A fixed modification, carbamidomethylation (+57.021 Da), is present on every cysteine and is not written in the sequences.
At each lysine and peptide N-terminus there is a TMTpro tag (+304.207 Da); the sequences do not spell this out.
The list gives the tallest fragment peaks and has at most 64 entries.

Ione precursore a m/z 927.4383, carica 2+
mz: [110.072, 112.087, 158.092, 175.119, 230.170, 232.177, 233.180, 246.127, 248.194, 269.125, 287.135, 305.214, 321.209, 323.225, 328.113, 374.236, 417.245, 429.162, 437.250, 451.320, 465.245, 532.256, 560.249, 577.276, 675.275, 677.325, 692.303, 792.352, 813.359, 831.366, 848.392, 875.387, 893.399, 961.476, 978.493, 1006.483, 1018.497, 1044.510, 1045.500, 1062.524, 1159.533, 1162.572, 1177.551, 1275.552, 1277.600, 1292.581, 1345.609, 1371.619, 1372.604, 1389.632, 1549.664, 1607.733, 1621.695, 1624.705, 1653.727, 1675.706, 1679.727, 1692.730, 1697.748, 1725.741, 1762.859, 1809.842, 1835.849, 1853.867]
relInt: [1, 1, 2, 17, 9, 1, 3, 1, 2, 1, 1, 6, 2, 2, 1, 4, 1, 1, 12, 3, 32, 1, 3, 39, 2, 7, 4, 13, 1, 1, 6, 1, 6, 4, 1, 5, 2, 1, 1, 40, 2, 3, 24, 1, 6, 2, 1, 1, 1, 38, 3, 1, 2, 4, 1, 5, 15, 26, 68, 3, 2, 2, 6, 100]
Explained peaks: 112.087 -> R-NH3 immonium | 158.092 -> y1-NH3 | 175.119 -> y1 | 287.135 -> y2-NH3 | 305.214 -> whole tag | 328.113 -> internal-PDN(deam) | 417.245 -> y3 | 429.162 -> internal-PDN(deam)T | 437.250 -> a1 | 465.245 -> b1 | 560.249 -> y4-NH3 | 577.276 -> y4 | 675.275 -> y5-NH3 | 677.325 -> b3 | 692.303 -> y5 | 792.352 -> b4 | 831.366 -> y7-NH3 | 848.392 -> y7 | 875.387 -> b5-H2O | 893.399 -> b5 | 961.476 -> y8 | 978.493 -> a6 | 1006.483 -> b6 | 1044.510 -> y9-H2O | 1045.500 -> b7-H2O | 1062.524 -> y9 | 1159.533 -> y10-H2O | 1162.572 -> b8 | 1177.551 -> y10 | 1275.552 -> y11-NH3 | 1277.600 -> b9 | 1292.581 -> y11 | 1371.619 -> y12-H2O | 1372.604 -> y12-NH3 | 1389.632 -> y12 | 1853.867 -> prec
Possible identities: {"CPDN(deam)TIGVDCLER": "99%"}
Formula: C69[13C]7H125N19[15N]2O28S2; Precursor error: +0.0 ppm; Cleavages seen: 10 of 12; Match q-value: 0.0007; Protein's organism: Python bivittatus; Measured neutral mass: 1852.862 Da; Order not fixed by the main ion series: G7-V8, L11-E12

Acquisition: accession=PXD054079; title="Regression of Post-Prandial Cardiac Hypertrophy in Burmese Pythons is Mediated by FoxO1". The specimen is from Python bivittatus. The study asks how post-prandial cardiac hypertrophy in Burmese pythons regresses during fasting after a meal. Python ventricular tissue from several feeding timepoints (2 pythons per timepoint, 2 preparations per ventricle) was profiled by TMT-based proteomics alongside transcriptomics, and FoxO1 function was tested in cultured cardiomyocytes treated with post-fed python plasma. Experimental condition: material: heart ventricle tissue; mixed: pooled feeding timepoints (TMT multiplex). Enzymatic digestion was performed using trypsin. Data were collected on Q Exactive HF-X. Peaks come from MaxQuant's processed lists, in which most multiply charged fragments are given as 1+.